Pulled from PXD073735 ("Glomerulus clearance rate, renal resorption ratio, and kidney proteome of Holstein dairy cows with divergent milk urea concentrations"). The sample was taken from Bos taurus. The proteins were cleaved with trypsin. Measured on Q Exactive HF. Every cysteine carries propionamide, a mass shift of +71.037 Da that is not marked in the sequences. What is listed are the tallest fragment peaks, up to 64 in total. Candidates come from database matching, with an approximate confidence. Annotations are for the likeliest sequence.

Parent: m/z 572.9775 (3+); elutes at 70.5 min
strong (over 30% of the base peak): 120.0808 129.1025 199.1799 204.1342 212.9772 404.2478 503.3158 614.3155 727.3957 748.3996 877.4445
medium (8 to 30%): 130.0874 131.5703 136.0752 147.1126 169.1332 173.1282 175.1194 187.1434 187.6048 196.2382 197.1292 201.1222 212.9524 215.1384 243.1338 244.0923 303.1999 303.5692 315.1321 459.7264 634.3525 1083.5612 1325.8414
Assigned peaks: 129.1025 (y1-H2O), 130.0874 (y1-NH3), 147.1126 (y1), 173.1282 (int. VT-CO), 201.1222 (int. VT), 204.1342 (y2), 215.1384 (int. IE-CO), 243.1338 (int. IE), 244.0923 (int. DQ), 303.1999 (y3), 404.2478 (y4), 503.3158 (y5), 614.3155 (b5), 634.3525 (y6), 727.3957 (b6), 748.3996 (y7), 877.4445 (y8), 1083.5612 (b9)
First choice: KDQIELIENMVTVGK (99%)
Theoretical neutral mass: 1715.9128 Da; Precursor error: -1.2 ppm; Share of listed intensity explained: 60%; Organism: Bos taurus; Residues whose order the peaks leave open: K1-E5